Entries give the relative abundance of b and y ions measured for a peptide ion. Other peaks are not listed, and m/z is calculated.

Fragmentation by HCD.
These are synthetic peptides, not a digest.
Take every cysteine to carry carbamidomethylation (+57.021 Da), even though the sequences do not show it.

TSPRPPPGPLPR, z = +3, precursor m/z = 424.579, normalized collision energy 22
542.325 = 100 = y10++ | 189.087 = 14 = b2 | 539.330 = 7 = y5 | 585.841 = 6 = y11++ | 482.309 = 5 = y4
636.383 = 5 = y6 | 241.658 = 4 = y4++ | 270.150 = 4 = b5++ | 415.748 = 4 = y8++ | 272.172 = 2 = y2
318.677 = 2 = b6++ | 442.241 = 2 = b4 | 790.421 = 2 = b8 | 830.488 = 2 = y8 | 367.221 = 1 = y7++

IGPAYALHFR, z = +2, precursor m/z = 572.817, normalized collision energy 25
487.764 = 100 = y8++ | 516.275 = 66 = y9++ | 806.431 = 18 = y6 | 643.367 = 17 = y5 | 572.330 = 11 = y4
459.246 = 9 = y3 | 877.468 = 6 = y7 | 1031.542 = 5 = y9 | 322.187 = 4 = y2 | 339.203 = 4 = b4
502.266 = 4 = b5 | 974.521 = 4 = y8 | 268.166 = 3 = b3 | 403.719 = 3 = y6++ | 171.113 = 2 = b2
175.119 = 2 = y1 | 823.446 = 2 = b8 | 439.238 = 1 = y7++ | 686.387 = 1 = b7

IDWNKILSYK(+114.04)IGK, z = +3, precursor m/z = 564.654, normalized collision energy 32
789.936 = 100 = y12++ | 809.452 = 90 = y6 | 922.536 = 76 = y7 | 732.422 = 65 = y11++ | 770.420 = 48 = b6
1035.620 = 42 = y8 | 229.118 = 41 = b2 | 317.218 = 41 = y3 | 559.356 = 41 = y4 | 204.134 = 38 = y2
657.336 = 35 = b5 | 722.420 = 34 = y5 | 639.382 = 20 = y10++ | 582.361 = 19 = y9++ | 147.113 = 11 = y1
1163.715 = 11 = y9 | 529.241 = 9 = b4 | 883.504 = 7 = b7 | 361.713 = 5 = y5++ | 405.229 = 4 = y6++
461.771 = 4 = y7++ | 415.198 = 3 = b3 | 970.536 = 3 = b8 | 1277.758 = 3 = y10 | 385.713 = 2 = b6++
688.372 = 2 = b10++ | 773.425 = 2 = b12++ | 1133.599 = 2 = b9 | 1375.737 = 2 = b10

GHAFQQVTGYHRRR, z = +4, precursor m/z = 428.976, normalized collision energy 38
266.125 = 100 = b3 | 473.260 = 91 = y7++ | 195.088 = 86 = b2 | 175.119 = 78 = y1 | 413.193 = 45 = b4
541.252 = 28 = b5 | 522.794 = 24 = y8++ | 422.736 = 23 = y6++ | 669.310 = 13 = b6 | 271.130 = 9 = b5++
434.238 = 6 = y10+++ | 315.842 = 5 = y7+++ | 586.823 = 5 = y9++ | 828.435 = 4 = y13++ | 312.694 = 3 = y4++
331.220 = 3 = y2 | 282.160 = 2 = y6+++ | 394.225 = 2 = y5++ | 166.114 = 1 = y2++

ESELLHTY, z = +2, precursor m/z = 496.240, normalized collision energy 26
533.272 = 100 = y4 | 420.188 = 82 = y3 | 646.356 = 67 = y5 | 182.081 = 59 = y1 | 775.398 = 37 = y6
283.129 = 18 = y2 | 217.082 = 14 = b2 | 862.430 = 10 = y7 | 323.682 = 9 = y5++ | 346.124 = 5 = b3
431.719 = 5 = y7++ | 709.352 = 3 = b6 | 388.203 = 2 = y6++ | 459.209 = 2 = b4

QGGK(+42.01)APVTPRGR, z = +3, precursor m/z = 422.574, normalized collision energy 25
391.735 = 100 = y7++ | 427.254 = 74 = y8++ | 569.328 = 15 = y11++ | 540.817 = 14 = y10++ | 243.109 = 7 = b3
293.675 = 4 = y5++ | 512.307 = 4 = y9++ | 343.209 = 2 = y6++ | 186.087 = 1 = b2 | 243.151 = 1 = y4++
485.294 = 1 = y4

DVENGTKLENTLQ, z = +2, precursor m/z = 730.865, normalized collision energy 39
147.076 = 100 = y1 | 215.103 = 30 = b2 | 260.160 = 19 = y2 | 344.145 = 8 = b3 | 857.436 = 5 = b8
515.210 = 4 = b5 | 986.479 = 4 = b9 | 616.257 = 3 = b6 | 1100.522 = 3 = b10 | 845.473 = 1 = y7

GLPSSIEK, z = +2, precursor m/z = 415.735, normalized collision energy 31
330.682 = 100 = y6++ | 660.356 = 76 = y6 | 563.304 = 61 = y5 | 476.271 = 21 = y4 | 147.113 = 15 = y1
276.155 = 15 = y2 | 171.113 = 14 = b2 | 389.239 = 6 = y3

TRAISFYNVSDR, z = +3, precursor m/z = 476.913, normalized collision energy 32
676.378 = 100 = b6 | 377.178 = 87 = y3 | 590.289 = 84 = y5 | 175.119 = 56 = y1 | 529.309 = 44 = b5
953.484 = 22 = b8 | 839.441 = 21 = b7 | 290.146 = 17 = y2 | 753.353 = 17 = y6 | 442.277 = 13 = b4
329.193 = 5 = b3 | 238.627 = 2 = y4++ | 420.224 = 2 = b7++ | 265.158 = 1 = b5++ | 338.692 = 1 = b6++
526.780 = 1 = b9++ | 900.421 = 1 = y7